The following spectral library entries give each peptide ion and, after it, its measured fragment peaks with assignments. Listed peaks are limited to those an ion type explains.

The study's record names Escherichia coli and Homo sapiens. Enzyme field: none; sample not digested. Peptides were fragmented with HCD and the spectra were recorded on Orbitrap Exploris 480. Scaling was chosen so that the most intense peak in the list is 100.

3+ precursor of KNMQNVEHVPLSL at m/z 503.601
110.071 ... 76 imm. H
132.102 ... 87 y1
201.123 ... 25 y2-H2O
219.134 ... 62 y2
226.118 ... 15 b2-NH3
280.166 ... 29 internal PLS-H2O
298.177 ... 20 internal PLS
366.178 ... 11 internal VEH
482.718 ... 11 b8-NH3²⁺
491.232 ... 100 b8²⁺
532.257 ... 9 b9-NH3²⁺
540.766 ... 40 b9²⁺
589.290 ... 15 b10²⁺
645.831 ... 12 b11²⁺
827.379 ... 8 b7-NH3
844.398 ... 42 b7
981.456 ... 32 b8
1052.529 ... 8 a9
1063.505 ... 8 b9-NH3
1080.527 ... 59 b9
Est. probability: 0.99

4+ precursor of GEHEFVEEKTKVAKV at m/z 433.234
110.071 ... 68 imm. H
120.081 ... 93 imm. F
159.077 ... 18 a2
246.180 ... 31 y2
306.119 ... 13 b3-H2O
317.219 ... 27 y3
324.129 ... 32 b3
416.287 ... 14 y4
442.783 ... 17 y8-H2O²⁺
451.789 ... 24 y8²⁺
453.172 ... 71 b4
507.305 ... 100 y9-H2O²⁺
515.287 ... 13 y13³⁺
516.309 ... 56 y9²⁺
565.845 ... 21 y10²⁺
572.249 ... 22 a5
582.232 ... 14 b5-H2O
600.240 ... 99 b5
645.436 ... 26 y6
699.312 ... 17 b6
773.522 ... 13 y7
Est. probability: 0.99

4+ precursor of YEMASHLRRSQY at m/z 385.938
110.071 ... 8 imm. H
136.076 ... 100 imm. Y
159.077 ... 2 internal AS
182.081 ... 3 y1
265.118 ... 10 a2
275.102 ... 2 b2-H2O
293.113 ... 4 b2
373.201 ... 5 y9³⁺
411.733 ... 6 y6²⁺
453.891 ... 17 b11³⁺
471.754 ... 2 y7-NH3²⁺
480.262 ... 12 y7²⁺
514.775 ... 2 y8-H2O²⁺
515.270 ... 5 y8-NH3²⁺
523.779 ... 26 y8²⁺
550.293 ... 5 y9-H2O²⁺
550.785 ... 9 y9-NH3²⁺
559.297 ... 76 y9²⁺
624.818 ... 11 y10²⁺
Est. probability: 0.99

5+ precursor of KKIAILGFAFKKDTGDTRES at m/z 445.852
120.081 ... 100 imm. F
129.102 ... 91 b2²⁺
492.240 ... 22 y4
501.244 ... 8 y13³⁺
520.254 ... 24 y14³⁺
557.944 ... 25 y15³⁺
568.783 ... 12 y10²⁺
607.264 ... 9 y5
642.316 ... 15 y11²⁺
677.833 ... 22 y12²⁺
779.881 ... 27 y14²⁺
880.357 ... 8 y8
Est. probability: 0.99

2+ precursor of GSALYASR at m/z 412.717
117.066 ... 5 a2
127.050 ... 3 b2-H2O
129.114 ... 3 imm. R
131.082 ... 5 internal SA-CO
136.075 ... 14 imm. Y
145.061 ... 7 b2
157.134 ... 11 internal AL-CO
158.092 ... 2 y1-NH3
159.077 ... 5 internal SA
175.119 ... 14 y1
185.129 ... 5 internal AL
198.087 ... 40 b3-H2O
216.098 ... 12 b3
245.125 ... 5 y2-NH3
249.160 ... 3 internal LY-CO
262.151 ... 8 y2
277.156 ... 3 internal LY
333.188 ... 29 y3
403.711 ... 3 precursor-H2O²⁺
479.230 ... 4 y4-NH3
496.252 ... 100 y4
609.337 ... 37 y5
680.375 ... 24 y6
Est. probability: 0.99

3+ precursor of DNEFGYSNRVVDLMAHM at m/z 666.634
110.071 ... 100 imm. H
120.081 ... 47 imm. F
136.076 ... 32 imm. Y
181.110 ... 5 internal AH-CO
202.083 ... 17 a2
209.104 ... 13 internal AH
212.067 ... 17 b2-H2O
213.051 ... 22 b2-NH3
230.078 ... 70 b2
269.108 ... 7 y2-H2O
287.118 ... 68 y2
331.126 ... 5 a3
342.094 ... 27 b3-NH3
358.153 ... 19 y3
359.118 ... 30 b3
489.198 ... 7 y4
602.279 ... 14 y5
636.813 ... 18 y11²⁺
717.306 ... 11 y6
718.337 ... 13 y12²⁺
746.858 ... 57 y13²⁺
816.374 ... 8 y7
820.390 ... 33 y14²⁺
875.919 ... 5 y15-H2O²⁺
884.917 ... 13 y15²⁺
915.450 ... 5 y8
Est. probability: 0.99